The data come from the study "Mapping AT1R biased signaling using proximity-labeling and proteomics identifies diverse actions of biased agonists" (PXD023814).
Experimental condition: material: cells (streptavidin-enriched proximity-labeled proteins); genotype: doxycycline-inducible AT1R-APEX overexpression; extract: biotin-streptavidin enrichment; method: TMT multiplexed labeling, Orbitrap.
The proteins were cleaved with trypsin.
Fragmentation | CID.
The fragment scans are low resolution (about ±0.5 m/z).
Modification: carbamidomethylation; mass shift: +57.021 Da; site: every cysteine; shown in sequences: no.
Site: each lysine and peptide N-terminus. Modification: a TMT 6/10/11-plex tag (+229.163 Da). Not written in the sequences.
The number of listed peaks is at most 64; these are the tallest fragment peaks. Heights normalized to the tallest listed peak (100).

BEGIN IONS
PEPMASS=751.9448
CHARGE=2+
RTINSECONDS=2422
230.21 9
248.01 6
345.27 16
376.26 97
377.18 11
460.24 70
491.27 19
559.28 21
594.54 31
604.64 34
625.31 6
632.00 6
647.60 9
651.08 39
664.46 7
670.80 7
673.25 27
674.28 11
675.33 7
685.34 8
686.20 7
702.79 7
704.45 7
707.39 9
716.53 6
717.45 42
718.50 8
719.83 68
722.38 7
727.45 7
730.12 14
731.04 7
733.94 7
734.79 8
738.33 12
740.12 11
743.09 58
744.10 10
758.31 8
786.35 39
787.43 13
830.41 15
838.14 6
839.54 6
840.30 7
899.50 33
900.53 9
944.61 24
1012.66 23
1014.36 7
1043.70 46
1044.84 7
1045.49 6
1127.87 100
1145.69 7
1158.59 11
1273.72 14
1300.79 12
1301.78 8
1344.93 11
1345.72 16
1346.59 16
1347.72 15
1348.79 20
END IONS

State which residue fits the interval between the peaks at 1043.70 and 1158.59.
For a gap of 114.89, the match is aspartate (D), with residue mass 115.03.

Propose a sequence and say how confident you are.
1) DDVNILLDK (99%)

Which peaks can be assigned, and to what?
m/z 345.27: b1
m/z 376.26: y1
m/z 377.18: y1 isotope
m/z 460.24: b2
m/z 491.27: y2
m/z 559.28: b3
m/z 673.25: b4
m/z 674.28: b4 isotope
m/z 717.45: y4
m/z 718.50: y4 isotope
m/z 743.09: precursor-H2O++
m/z 786.35: b5
m/z 787.43: b5 isotope
m/z 830.41: y5
m/z 899.50: b6
m/z 900.53: b6 isotope
m/z 944.61: y6
m/z 1012.66: b7
m/z 1043.70: y7
m/z 1044.84: y7 isotope
m/z 1158.59: y8

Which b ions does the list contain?
b1, b2, b3, b4, b5, b6 and b7.